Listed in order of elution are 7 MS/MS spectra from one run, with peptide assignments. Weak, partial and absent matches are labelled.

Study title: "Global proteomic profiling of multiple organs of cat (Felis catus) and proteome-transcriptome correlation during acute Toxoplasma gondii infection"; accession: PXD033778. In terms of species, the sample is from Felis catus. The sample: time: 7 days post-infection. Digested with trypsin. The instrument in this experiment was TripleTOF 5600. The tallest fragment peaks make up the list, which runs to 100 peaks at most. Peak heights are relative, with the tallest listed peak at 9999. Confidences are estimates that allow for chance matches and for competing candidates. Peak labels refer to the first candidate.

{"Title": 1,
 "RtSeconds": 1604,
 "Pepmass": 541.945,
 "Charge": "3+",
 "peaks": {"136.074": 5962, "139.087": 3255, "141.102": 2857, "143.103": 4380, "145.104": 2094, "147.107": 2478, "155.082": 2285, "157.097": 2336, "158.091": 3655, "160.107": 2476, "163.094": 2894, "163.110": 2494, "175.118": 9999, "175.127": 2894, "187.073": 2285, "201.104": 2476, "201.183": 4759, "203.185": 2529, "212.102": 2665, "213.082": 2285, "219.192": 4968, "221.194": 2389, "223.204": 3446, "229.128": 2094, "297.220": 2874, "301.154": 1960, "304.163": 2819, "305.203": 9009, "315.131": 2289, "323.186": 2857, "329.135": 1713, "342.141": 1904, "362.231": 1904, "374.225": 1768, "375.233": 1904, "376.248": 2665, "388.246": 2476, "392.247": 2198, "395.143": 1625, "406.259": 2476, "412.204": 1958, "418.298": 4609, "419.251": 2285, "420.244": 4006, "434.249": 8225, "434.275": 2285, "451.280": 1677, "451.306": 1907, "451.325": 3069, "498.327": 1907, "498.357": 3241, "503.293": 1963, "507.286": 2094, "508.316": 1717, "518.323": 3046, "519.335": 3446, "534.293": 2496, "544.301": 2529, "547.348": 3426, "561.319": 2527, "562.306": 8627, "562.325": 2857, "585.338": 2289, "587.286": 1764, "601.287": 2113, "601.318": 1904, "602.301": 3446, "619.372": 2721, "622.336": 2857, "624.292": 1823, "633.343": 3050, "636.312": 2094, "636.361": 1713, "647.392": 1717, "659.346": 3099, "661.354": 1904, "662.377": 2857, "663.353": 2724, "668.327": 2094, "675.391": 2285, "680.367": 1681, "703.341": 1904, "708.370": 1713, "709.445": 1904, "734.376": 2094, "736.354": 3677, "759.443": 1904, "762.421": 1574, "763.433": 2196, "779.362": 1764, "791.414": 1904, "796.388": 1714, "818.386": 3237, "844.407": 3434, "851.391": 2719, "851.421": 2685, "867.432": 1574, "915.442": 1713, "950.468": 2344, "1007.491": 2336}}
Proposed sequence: none found
Precursor neutral mass: 1622.813 Da

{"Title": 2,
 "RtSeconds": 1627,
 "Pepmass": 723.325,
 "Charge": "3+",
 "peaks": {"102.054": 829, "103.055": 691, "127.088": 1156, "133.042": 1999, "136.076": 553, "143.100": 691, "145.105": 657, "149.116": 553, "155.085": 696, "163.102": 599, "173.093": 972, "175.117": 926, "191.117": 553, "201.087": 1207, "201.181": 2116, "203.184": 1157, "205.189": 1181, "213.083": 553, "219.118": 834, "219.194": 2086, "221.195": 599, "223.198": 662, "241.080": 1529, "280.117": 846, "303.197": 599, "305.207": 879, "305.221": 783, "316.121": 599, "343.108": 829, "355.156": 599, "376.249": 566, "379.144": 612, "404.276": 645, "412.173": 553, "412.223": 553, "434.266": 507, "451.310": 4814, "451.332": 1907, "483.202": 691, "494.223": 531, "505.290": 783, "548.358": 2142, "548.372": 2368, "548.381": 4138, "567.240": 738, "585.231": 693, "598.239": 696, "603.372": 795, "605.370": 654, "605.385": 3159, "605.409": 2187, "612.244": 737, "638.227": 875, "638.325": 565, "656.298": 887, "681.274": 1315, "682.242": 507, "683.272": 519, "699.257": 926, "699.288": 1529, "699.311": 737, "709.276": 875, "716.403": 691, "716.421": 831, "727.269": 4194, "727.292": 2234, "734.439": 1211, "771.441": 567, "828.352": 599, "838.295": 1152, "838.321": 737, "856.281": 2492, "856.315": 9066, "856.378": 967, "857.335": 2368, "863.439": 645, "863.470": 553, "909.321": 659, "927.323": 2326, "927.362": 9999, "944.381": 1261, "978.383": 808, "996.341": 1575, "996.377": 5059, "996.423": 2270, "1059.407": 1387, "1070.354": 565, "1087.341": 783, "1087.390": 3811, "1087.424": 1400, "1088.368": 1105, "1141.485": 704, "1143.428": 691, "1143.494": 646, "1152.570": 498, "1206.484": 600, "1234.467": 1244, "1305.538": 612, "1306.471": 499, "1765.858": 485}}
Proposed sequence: none found
Precursor neutral mass: 2166.953 Da

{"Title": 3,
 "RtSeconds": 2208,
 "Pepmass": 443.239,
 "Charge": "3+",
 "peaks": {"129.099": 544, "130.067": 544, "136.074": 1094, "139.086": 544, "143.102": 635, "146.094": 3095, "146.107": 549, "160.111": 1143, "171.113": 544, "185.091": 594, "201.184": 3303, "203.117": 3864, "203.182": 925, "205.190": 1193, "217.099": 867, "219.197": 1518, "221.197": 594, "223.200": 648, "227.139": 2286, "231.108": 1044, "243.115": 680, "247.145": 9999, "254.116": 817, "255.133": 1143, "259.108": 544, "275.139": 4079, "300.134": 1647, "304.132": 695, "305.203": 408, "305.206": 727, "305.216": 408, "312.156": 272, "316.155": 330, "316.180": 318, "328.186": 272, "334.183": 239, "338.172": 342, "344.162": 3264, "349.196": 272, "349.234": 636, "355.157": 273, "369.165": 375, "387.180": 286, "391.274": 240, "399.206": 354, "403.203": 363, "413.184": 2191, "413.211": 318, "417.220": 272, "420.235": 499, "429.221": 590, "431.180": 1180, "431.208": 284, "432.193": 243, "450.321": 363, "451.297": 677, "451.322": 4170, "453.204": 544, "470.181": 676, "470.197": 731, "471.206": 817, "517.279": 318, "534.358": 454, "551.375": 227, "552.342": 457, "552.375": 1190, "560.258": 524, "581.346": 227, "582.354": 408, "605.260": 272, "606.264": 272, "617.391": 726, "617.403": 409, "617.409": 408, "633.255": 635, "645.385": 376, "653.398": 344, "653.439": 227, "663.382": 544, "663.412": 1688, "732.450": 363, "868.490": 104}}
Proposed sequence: no confident match
Precursor neutral mass: 1326.695 Da

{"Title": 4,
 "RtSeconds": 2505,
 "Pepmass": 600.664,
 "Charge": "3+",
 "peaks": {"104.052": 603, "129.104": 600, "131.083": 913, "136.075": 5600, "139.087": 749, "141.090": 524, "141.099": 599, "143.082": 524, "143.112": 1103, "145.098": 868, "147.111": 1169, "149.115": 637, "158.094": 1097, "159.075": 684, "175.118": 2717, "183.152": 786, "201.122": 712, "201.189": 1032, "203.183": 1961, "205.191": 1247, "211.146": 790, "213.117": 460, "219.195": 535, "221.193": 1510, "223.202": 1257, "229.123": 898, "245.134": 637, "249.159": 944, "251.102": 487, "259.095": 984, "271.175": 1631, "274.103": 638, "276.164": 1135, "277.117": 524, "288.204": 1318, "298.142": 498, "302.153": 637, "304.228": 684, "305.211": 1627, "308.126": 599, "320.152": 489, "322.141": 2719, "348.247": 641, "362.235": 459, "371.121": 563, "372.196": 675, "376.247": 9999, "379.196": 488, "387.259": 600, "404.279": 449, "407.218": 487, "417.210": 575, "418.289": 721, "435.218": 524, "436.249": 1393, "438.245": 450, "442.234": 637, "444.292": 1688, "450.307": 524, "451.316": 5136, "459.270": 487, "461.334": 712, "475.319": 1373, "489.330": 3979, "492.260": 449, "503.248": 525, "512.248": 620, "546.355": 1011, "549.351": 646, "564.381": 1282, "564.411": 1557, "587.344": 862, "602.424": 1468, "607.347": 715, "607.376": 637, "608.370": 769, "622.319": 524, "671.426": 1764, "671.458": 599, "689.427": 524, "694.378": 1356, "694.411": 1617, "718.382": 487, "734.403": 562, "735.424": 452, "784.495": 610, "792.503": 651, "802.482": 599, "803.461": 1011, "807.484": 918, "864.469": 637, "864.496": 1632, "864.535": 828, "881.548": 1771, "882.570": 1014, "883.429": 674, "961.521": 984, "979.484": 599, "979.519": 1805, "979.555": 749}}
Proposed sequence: unidentified
Precursor neutral mass: 1798.970 Da

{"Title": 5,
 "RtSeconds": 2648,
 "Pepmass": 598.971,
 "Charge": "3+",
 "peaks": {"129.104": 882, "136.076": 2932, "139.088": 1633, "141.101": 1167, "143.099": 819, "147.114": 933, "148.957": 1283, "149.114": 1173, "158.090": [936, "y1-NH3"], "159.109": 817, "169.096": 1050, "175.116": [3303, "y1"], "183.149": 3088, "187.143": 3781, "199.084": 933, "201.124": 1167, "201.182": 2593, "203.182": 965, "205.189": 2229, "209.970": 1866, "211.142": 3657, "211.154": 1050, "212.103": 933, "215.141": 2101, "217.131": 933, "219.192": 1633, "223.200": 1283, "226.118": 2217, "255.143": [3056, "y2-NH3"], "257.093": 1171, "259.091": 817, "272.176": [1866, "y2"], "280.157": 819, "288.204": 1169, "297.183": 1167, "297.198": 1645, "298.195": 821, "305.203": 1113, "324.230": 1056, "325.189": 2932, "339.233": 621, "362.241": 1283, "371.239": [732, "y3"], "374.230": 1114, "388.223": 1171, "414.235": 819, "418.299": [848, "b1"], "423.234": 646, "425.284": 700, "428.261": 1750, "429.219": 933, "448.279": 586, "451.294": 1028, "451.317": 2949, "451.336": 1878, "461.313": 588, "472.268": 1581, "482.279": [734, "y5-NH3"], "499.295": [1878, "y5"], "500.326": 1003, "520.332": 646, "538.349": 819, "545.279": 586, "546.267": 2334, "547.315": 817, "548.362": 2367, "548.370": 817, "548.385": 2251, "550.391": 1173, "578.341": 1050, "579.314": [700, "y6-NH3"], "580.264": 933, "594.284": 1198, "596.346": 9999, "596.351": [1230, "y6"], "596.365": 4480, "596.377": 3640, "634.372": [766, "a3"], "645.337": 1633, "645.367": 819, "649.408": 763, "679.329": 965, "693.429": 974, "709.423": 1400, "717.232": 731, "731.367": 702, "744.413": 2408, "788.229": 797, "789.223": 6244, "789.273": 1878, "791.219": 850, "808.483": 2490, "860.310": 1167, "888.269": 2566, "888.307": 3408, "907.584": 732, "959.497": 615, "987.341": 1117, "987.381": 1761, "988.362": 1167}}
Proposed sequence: (itraq8)-LEDFM(ox)VGSPGAVPR (confidence 0.40)
Precursor neutral mass: 1793.891 Da

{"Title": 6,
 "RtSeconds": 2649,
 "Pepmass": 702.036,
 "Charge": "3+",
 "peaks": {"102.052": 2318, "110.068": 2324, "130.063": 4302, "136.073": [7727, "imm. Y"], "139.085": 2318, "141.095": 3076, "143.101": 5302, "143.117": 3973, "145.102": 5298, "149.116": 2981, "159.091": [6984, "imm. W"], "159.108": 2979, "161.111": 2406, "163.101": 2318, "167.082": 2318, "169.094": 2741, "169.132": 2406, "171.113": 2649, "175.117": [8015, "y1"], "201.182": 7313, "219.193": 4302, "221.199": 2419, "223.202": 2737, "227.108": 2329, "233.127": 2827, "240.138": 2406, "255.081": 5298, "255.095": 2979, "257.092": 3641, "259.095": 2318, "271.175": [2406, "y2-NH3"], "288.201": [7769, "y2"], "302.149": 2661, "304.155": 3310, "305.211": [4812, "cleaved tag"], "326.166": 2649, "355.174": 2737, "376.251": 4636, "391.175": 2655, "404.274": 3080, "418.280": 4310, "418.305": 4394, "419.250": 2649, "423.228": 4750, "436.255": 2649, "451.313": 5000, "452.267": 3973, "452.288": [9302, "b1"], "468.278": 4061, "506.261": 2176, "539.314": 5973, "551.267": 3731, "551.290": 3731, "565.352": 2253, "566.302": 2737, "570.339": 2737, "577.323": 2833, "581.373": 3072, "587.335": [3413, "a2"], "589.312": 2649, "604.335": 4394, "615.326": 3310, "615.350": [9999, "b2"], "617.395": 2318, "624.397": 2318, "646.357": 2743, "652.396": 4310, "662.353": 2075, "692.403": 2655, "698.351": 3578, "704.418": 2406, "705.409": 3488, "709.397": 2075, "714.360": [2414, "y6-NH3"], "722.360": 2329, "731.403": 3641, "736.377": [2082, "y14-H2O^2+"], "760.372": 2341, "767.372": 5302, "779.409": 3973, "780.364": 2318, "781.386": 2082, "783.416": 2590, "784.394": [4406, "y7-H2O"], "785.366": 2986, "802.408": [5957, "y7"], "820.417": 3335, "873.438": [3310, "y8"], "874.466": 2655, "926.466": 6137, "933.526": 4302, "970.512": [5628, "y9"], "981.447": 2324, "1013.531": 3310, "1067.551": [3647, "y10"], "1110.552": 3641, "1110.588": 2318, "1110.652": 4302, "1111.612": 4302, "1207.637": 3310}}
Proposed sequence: (itraq8)-FYPPVEPPAAAWGEIR (confidence 0.30)
Precursor neutral mass: 2103.086 Da

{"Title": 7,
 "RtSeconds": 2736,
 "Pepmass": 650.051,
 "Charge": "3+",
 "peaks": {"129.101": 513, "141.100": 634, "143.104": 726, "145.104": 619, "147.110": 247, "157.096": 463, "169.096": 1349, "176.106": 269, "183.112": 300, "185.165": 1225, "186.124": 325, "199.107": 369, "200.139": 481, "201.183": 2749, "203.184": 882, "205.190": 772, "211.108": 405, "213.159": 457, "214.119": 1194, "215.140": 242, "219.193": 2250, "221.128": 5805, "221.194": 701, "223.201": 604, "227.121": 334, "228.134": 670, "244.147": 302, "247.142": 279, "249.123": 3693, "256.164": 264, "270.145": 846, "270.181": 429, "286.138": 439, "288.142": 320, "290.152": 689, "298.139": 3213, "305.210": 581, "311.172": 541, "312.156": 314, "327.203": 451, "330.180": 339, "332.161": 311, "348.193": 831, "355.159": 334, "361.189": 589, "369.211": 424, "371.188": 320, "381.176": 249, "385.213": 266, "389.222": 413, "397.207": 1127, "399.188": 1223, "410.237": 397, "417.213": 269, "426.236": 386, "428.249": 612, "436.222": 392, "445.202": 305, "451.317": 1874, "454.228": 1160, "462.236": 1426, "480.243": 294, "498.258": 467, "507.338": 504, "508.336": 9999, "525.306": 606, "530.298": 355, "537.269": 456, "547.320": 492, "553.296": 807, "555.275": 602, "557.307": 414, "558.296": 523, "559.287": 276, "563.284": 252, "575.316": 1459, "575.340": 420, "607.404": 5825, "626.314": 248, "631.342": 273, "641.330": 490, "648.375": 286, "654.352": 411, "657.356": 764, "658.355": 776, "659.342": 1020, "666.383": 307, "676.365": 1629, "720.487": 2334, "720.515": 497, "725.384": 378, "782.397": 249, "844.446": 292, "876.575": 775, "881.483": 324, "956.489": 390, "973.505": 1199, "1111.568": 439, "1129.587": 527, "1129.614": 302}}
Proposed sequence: none found
Precursor neutral mass: 1947.131 Da